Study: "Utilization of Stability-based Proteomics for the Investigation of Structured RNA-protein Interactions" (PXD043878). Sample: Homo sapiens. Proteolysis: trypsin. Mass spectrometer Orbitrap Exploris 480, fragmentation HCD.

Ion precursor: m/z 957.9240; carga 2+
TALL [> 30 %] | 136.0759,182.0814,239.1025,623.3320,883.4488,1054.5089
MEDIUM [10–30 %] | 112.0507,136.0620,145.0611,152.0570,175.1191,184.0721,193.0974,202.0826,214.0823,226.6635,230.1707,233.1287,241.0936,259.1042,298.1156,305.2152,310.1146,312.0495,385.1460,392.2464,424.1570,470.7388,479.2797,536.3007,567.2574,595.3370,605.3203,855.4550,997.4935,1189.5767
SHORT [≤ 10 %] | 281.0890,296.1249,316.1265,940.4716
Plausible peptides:
1. [TMTpro]-SSGSPYGGGYGSGGGSGGY | 0.99
Mods: a TMTpro tag on the N-terminus; Calculated mass: 1913.8352 Da; Mass error: -0.9 ppm; Cleavages seen: 11 of 18; Taxon: Homo sapiens; Order not shown by the fragments: P5-Y6, Y10-S16
Assigned peaks: 623.3320 b4 | 136.0759 immonium Y | 182.0814 y1 | 239.1025 y2 | 883.4488 b6 | 1054.5089 b9 | 392.2464 b1 | 479.2797 b2 | 595.3370 a4 | 855.4550 a6 | 536.3007 b3 | 997.4935 b8 | 259.1042 internal GSGG | 305.2152 intact tag | 184.0721 internal GSG-H2O | 605.3203 b4-H2O | 145.0611 internal SG | 202.0826 internal GSG | 940.4716 b7 | 296.1249 y3